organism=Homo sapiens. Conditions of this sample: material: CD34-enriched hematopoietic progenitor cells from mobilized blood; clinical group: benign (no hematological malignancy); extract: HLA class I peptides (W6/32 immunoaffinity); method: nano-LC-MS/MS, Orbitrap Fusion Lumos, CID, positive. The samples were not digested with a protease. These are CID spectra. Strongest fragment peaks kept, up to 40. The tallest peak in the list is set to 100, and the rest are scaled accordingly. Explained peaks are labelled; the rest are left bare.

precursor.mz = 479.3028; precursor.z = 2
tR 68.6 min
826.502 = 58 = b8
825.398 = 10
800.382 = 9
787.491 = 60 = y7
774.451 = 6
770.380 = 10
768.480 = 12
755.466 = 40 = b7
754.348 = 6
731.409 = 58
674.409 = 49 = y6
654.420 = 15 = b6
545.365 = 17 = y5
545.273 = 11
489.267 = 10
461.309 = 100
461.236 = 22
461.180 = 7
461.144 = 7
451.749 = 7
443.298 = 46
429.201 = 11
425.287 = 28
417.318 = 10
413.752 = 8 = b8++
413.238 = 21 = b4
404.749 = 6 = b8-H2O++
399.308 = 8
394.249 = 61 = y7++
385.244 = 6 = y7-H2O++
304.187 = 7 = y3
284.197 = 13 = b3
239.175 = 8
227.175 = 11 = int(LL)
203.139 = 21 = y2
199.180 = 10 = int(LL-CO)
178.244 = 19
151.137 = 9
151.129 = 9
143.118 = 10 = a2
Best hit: GLLEKLTAI (prob. 99%)
Formula: C44H80N10O13
Cleavages seen: 6 of 8
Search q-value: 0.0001
Taxon: Homo sapiens
Precursor neutral mass: 956.591 Da